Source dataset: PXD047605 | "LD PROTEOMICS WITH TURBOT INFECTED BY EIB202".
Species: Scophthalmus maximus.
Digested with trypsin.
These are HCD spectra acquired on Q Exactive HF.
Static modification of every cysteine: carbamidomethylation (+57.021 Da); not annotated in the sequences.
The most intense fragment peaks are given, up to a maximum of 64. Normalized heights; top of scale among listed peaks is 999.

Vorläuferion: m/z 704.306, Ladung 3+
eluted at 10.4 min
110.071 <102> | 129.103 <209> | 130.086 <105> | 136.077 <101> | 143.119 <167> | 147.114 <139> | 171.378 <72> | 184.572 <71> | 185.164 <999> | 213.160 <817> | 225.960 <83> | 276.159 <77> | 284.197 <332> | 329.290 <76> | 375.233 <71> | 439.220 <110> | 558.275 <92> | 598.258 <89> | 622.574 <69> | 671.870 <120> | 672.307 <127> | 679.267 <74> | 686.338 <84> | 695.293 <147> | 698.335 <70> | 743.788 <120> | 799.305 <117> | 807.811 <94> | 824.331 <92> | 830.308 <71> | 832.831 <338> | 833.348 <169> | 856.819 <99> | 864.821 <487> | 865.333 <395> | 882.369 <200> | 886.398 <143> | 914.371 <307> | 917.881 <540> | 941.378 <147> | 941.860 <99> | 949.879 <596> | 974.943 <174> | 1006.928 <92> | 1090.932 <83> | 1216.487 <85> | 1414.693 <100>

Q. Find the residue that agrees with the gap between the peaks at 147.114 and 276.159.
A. Difference 129.045, in line with glutamate (E) (residue mass 129.043).

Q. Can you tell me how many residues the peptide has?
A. Length: 17 residues.

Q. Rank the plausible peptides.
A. VLAVNQENEHM(+15.99)M(+15.99)EDYEK (99%)

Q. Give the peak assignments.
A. 147.114 [y1] | 276.159 [y2] | 439.220 [y3] | 830.308 [y6] | 679.267 [y10++] | 743.788 [y11++] | 807.811 [y12++] | 864.821 [y13++] | 914.371 [y14++] | 949.879 [y15++] | 213.160 [b2] | 284.197 [b3] | 129.103 [y1-H2O] | 130.086 [y1-NH3] | 799.305 [y12-NH3++] | 832.831 [y13-CH4SO++] | 882.369 [y14-CH4SO++] | 917.881 [y15-CH4SO++] | 941.378 [y15-NH3++] | 185.164 [a2] | 110.071 [Imm-H] | 136.077 [Imm-Y]